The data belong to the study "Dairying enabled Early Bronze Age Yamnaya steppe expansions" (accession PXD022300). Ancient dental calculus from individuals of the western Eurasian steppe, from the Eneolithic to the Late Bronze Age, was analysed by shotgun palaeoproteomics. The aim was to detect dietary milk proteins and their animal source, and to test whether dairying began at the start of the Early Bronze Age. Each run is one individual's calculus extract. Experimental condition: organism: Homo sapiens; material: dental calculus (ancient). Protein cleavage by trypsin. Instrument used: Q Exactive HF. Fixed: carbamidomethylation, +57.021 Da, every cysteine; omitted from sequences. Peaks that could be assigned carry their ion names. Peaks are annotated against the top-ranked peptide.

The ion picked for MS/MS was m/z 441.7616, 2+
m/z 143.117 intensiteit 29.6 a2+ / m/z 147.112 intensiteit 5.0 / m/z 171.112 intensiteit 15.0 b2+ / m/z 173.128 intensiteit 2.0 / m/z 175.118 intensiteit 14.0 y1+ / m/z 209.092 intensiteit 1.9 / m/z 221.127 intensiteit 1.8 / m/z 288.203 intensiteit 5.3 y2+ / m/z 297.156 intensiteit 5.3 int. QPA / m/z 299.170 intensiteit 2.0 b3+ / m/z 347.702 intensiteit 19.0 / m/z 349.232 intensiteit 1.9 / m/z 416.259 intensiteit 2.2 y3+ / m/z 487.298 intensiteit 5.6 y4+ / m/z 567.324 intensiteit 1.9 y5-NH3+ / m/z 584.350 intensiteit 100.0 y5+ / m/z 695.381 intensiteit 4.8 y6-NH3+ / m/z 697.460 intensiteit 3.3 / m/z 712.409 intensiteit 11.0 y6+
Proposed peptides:
1. GLQPAQIR - 99%
Precursor error: +0.4 ppm
Bonds covered: 6 of 7